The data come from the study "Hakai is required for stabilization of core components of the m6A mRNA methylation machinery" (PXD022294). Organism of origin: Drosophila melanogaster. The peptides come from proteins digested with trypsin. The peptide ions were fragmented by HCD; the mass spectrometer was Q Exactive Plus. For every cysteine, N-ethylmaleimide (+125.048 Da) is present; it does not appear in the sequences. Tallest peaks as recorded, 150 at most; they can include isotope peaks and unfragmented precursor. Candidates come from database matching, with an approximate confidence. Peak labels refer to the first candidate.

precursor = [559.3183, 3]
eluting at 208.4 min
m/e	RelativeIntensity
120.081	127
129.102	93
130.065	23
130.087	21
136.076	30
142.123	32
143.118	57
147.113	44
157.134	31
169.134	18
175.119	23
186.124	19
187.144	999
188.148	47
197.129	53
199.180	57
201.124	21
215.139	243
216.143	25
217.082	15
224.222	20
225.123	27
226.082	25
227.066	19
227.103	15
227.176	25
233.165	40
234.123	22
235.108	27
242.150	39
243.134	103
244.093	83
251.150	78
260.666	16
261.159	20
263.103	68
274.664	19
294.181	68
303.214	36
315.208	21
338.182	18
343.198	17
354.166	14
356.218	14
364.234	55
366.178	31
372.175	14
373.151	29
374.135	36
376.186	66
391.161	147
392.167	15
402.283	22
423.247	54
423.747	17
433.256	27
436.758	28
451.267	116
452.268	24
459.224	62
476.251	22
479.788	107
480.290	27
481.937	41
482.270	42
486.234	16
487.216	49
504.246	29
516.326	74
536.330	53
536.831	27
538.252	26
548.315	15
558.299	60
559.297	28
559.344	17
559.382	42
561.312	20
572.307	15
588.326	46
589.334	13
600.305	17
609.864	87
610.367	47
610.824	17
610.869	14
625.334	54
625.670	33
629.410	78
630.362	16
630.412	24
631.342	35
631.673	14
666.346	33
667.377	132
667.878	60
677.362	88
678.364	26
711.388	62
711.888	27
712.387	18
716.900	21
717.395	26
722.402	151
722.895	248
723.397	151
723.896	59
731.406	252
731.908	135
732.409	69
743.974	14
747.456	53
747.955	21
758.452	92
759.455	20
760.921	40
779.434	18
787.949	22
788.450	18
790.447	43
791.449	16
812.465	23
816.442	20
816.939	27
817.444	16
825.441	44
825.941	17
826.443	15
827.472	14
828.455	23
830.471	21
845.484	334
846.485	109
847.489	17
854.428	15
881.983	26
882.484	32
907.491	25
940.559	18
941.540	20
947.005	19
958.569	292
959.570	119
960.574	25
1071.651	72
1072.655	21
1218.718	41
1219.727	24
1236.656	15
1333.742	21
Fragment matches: 120.08 (F immonium); 129.10 (y1-18); 130.09 (y1-17); 147.11 (y1); 187.14 (a2); 188.15 (a2+i); 197.13 (b2-18); 199.18 (IL-28 internal); 201.12 (LS internal); 215.14 (b2); 216.14 (b2+i); 217.08 (SE internal); 225.12 (EL-18 internal); 227.18 (IL internal); 233.17 (FI-28 internal); 235.11 (DF-28 internal); 242.15 (LQ internal); 243.13 (EL internal); 244.09 (QD internal); 261.16 (FI internal); 263.10 (DF internal); 303.21 (y2); 315.21 (y5^2); 343.20 (b3); 376.19 (DFI internal); 391.16 (QDF internal); 392.17 (QDF internal+i); 402.28 (y3); 423.25 (y7^2); 423.75 (y7^2+i); 479.79 (y8^2); 480.29 (y8^2+i); 504.25 (LQDF internal); 516.33 (y4); 536.33 (y9^2); 536.83 (y9^2+i); 609.86 (y10^2); 610.37 (y10^2+i); 610.87 (y10^2+2i); 629.41 (y5); 630.41 (y5+i); 667.38 (y11^2); 667.88 (y11^2+i); 722.40 (y12-18^2); 722.90 (y12-17^2); 723.40 (y12-17^2+i); 723.90 (y12-17^2+2i); 731.41 (y12^2); 731.91 (y12^2+i); 732.41 (y12^2+2i); 758.45 (y6); 759.46 (y6+i); 779.43 (y13-17^2); 787.95 (y13^2); 788.45 (y13^2+i); 827.47 (y7-18); 828.46 (y7-17); 845.48 (y7); 846.49 (y7+i); 847.49 (y7+2i); 940.56 (y8-18); 941.54 (y8-17); 958.57 (y8); 959.57 (y8+i); 960.57 (y8+2i); 1071.65 (y9); 1072.66 (y9+i); 1218.72 (y10); 1219.73 (y10+i); 1333.74 (y11)
Match: TLQDFILSELNVRK (very high, 99%)
Formula: C75H126N20O23
Error: +1.5 ppm
Cleavages seen: 13 of 13
Species: Drosophila melanogaster
Neutral mass: 1674.933 Da
Order not fixed by the main ion series: none
Likely interfering peptide: LHLSPELLELEVGKDTLQIKDEFK [z=5] - 251.15 (b2); 294.18 (y2); 364.23 (b3); 451.27 (b4); 538.25 (y4); 548.32 (b5); 666.35 (y5); 677.36 (b6); 790.45 (b7); 907.49 (y7); 1236.66 (y10)